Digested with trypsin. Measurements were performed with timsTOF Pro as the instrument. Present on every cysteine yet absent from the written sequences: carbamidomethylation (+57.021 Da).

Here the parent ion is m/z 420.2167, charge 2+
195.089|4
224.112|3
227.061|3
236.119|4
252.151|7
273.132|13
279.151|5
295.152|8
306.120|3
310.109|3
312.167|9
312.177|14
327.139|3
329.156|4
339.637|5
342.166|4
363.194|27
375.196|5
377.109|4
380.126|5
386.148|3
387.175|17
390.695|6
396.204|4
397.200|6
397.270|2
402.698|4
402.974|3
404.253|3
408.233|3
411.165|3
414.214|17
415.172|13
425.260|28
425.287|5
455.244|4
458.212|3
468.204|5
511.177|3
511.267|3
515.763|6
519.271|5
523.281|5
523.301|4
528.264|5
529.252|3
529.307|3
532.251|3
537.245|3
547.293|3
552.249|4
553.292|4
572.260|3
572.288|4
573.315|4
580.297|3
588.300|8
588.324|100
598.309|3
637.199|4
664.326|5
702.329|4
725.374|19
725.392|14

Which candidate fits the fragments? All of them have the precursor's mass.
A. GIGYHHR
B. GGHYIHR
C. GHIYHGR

Option: B; peptide: GGHYIHR. The b and y ion matches total 2 for A, 7 for B and 2 for C.

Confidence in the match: 0.95
Fragment matches:
ion	m/z
internal GH	195.09
a3	224.11
y2-NH3	295.15
y2	312.18
y5++	363.19
a4	387.18
y3-NH3	408.23
internal HYI	414.21
b4	415.17
y3	425.26
b5	528.26
y4	588.32
y5	725.39